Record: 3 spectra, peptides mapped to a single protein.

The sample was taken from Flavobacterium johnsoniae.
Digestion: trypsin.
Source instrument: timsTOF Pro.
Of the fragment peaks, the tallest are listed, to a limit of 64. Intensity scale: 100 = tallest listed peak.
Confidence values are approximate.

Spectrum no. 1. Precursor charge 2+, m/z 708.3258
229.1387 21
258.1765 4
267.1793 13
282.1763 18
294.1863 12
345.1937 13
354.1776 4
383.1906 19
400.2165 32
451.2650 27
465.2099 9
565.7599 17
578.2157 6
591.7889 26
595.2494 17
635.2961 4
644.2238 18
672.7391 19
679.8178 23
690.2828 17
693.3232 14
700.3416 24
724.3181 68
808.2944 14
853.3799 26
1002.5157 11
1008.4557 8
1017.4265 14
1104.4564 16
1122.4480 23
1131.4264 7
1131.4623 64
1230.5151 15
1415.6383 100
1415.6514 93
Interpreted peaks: 267.1793 b3-H2O+, 294.1863 y2+, 383.1906 b4-NH3+, 400.2165 b4+, 679.8178 y11++, 724.3181 y6+, 853.3799 y7+, 1104.4564 b10-H2O+, 1122.4480 b10+, 1131.4623 y9+, 1230.5151 y10+, 1415.6383 precursor+
Best match: GKVDYESNNDFK
Confidence in the match: 0.99

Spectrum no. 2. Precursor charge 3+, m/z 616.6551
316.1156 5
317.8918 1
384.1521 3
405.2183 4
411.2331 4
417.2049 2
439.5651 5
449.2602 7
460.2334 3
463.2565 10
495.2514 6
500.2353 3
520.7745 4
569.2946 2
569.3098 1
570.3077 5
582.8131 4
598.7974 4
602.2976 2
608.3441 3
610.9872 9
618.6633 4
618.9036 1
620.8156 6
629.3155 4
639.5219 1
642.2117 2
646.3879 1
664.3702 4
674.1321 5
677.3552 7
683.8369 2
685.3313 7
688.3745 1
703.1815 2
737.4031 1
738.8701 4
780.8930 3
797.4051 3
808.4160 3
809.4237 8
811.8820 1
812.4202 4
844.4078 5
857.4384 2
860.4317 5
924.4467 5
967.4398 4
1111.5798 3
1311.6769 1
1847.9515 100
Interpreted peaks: 316.1156 int. DAE, 463.2565 b8++, 495.2514 y4+, 520.7745 b9++, 569.3098 b5+, 582.8131 y10++, 608.3441 y5+, 610.9872 precursor-NH3+++, 620.8156 b11++, 677.3552 b12++, 808.4160 y7+, 812.4202 b7+, 1111.5798 b10+, 1847.9515 precursor+
Best match: VRPSEDKIDAEIAYNK
Confidence in the match: 0.99

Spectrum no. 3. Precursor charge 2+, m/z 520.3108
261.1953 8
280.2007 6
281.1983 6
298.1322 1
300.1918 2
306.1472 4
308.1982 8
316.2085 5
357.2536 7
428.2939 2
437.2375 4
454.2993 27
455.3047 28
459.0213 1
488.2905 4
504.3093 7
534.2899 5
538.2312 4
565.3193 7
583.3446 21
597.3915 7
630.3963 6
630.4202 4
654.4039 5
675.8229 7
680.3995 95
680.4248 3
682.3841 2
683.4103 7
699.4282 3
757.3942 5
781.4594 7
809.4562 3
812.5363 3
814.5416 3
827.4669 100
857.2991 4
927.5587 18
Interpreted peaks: 308.1982 int. PPI, 357.2536 y3+, 437.2375 int. EPPI, 454.2993 y4+, 534.2899 int. PEPPI, 583.3446 y5+, 680.3995 y6+, 809.4562 y7-H2O+, 827.4669 y7+
Best match: IVFPEPPIK
Confidence in the match: 0.99

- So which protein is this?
  Cytochrome c-type biogenesis protein CcsB (SAMN05444388_11031, A0A1M5SLW5).

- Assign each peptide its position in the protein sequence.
  IVFPEPPIK (279-287), GKVDYESNNDFK (288-299), VRPSEDKIDAEIAYNK (750-765).

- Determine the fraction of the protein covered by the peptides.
  Residues covered: 37; residues in the protein: 1074; coverage: 3%.